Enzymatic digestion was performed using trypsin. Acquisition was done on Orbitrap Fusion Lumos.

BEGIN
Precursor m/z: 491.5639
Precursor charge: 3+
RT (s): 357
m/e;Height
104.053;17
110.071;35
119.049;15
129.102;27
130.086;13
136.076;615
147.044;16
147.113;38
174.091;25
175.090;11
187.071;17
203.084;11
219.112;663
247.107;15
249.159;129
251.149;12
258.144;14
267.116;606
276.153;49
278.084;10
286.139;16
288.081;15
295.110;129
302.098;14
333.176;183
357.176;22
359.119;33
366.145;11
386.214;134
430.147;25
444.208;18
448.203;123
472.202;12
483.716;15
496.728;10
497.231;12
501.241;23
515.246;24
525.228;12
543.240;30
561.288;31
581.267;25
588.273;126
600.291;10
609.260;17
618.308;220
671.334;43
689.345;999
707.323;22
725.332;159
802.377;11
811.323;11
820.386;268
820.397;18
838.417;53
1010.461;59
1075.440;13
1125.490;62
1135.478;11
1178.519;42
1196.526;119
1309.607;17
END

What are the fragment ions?
mz,ion
386.214,y4
501.241,y5
588.273,y6
725.332,y7
838.417,y8
1010.461,y10
1125.490,y11
1196.526,y12
1309.607,y13
707.323,y7-H2O
820.397,y8-H2O
496.728,y10-H2O++
1178.519,y12-H2O
249.159,a2
286.139,GDL internal
288.081,DGD internal
357.176,LADG internal
359.119,ADGD internal
110.071,H immonium
136.076,Y immonium
497.231,y10-H2O++ isotope

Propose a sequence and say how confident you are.
YLADGDLHSDGPGR
Assignment confidence: 0.99

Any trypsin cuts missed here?
Zero missed sites.

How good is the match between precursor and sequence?
Using the theoretical m/z of 491.5637, one obtains an error of +0.5 ppm.

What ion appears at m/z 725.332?
The ion y7 gives the peak at m/z 725.332; it corresponds to the last 7 residues (HSDGPGR), charge 1+.

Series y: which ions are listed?
y4, y5, y6, y7, y8, y10, y11, y12 and y13.